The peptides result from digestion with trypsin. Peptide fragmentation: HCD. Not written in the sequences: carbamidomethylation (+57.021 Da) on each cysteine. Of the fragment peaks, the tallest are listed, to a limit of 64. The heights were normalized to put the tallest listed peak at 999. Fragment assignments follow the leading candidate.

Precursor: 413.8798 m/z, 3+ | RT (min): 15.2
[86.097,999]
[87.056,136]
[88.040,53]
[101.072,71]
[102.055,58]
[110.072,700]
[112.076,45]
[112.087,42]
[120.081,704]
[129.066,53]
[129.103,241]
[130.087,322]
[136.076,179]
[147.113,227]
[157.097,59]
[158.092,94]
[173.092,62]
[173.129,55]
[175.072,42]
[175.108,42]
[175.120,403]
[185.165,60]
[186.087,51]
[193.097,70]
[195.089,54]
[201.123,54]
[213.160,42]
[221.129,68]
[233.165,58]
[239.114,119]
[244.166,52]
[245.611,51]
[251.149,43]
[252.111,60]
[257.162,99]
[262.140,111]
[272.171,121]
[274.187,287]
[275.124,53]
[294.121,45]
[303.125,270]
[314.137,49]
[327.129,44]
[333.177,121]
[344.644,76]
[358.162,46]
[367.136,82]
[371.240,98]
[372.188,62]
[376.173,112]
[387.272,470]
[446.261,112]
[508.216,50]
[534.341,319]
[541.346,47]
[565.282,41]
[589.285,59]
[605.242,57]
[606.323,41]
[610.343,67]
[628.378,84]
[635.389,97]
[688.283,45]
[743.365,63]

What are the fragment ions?
175.12 = y1 | 274.19 = y2 | 387.27 = y3 | 534.34 = y4 | 635.39 = y5 | 239.11 = b2 | 376.17 = b3 | 245.61 = b4++ | 605.24 = b5 | 303.13 = b5++ | 158.09 = y1-NH3 | 257.16 = y2-NH3 | 358.16 = b3-H2O | 294.12 = b5-H2O++ | 688.28 = b6-H2O | 344.64 = b6-H2O++ | 185.17 = int(LV-CO) | 213.16 = int(LV) | 252.11 = int(HN) | 275.12 = int(HH) | 367.14 = int(HND) | 86.10 = imm. L/I | 87.06 = imm. N | 88.04 = imm. D | 110.07 = imm. H | 112.09 = imm. R-NH3 | 120.08 = imm. F

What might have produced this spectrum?
THHNDTFLVR
Confidence in the match: confident, 99%
Competing matches: none

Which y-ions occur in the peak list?
y1, y2, y3, y4 and y5.